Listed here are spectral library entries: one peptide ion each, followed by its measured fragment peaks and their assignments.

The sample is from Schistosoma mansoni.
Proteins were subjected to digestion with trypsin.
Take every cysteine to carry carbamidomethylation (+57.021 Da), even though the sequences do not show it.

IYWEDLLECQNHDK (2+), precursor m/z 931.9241
<peaks>
1136.563|100
159.092|85 = imm(W)
1043.461|77 = y8
136.076|65 = imm(Y)
1321.644|55
1271.572|55 = y10
249.160|53 = a2
1156.537|49 = y9
1572.424|47
1572.693|42
201.123|41
807.403|41
1049.531|40
801.330|39 = y6
936.445|39
1400.603|37 = y11
1207.605|36
431.157|26 = internal WED
513.242|23 = y4
399.200|21 = y3
494.240|20
694.318|20
229.119|20
1586.678|20 = y12
350.150|19 = internal YW
414.130|18
322.155|17 = internal YW-CO
277.155|17 = b2
393.143|17
186.087|16
175.119|16
623.283|15 = y5-H2O
912.359|15 = y7-H2O
217.082|14
129.102|13 = y1-H2O
316.130|12 = internal WE
910.479|12
543.243|11
393.101|11
1254.544|10 = y10-NH3
</peaks>
ID confidence: secure